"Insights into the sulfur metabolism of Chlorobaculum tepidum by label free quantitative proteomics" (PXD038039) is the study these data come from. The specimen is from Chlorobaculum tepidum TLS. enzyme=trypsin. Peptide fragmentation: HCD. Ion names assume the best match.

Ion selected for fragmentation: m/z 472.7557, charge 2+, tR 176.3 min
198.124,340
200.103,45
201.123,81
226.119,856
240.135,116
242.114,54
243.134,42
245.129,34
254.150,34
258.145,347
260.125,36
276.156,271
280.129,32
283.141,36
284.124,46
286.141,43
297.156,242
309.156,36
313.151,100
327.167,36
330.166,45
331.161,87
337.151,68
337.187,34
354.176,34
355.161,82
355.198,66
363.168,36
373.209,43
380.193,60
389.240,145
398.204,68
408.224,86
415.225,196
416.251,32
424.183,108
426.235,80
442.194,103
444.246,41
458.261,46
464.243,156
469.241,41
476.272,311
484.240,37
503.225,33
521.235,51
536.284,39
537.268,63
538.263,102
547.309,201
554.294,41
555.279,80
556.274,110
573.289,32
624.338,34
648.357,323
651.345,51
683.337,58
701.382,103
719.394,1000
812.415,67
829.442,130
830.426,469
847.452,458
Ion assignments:
y2+ +EK 276.156
y3+ +L 389.240
y4+ +S 476.272
y5+ +A 547.309
y6+ +T 648.357
y7+ +A 719.394
y8+ +Q 847.452
b2+ +PQ 226.119
b3+ +A 297.156
b4+ +T 398.204
b5+ +A 469.241
b6+ +S 556.274
y2-H2O+ 258.145
y4-H2O+ 458.261
y7-H2O+ 701.382
y8-H2O+ 829.442
y8-NH3+ 830.426
y8-H2O++ 415.225
b3-NH3+ 280.129
b4-H2O+ 380.193
b6-H2O+ 538.263
b7-H2O+ 651.345
a2+ 198.124
p-NH3++ 464.243
int(QA) 200.103
int(SL) 201.123
int(TAS-H2O) 242.114
int(LE) 243.134
int(TAS) 260.125
int(SLE) 330.166
int(ATAS) 331.161
int(TASL) 373.209
Likeliest peptide: PQATASLEK (prob. 99%)
PTMs: none
Chemical formula: C40H69N11O15
Precursor mass error: -0.6 ppm
Explained intensity: 78%
Bonds covered: 7 of 8
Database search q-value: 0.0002
Taxon: Chlorobaculum tepidum
Neutral mass: 943.497 Da
Termini: one end was not made by the enzyme
Stretches of unproven order: E8-K9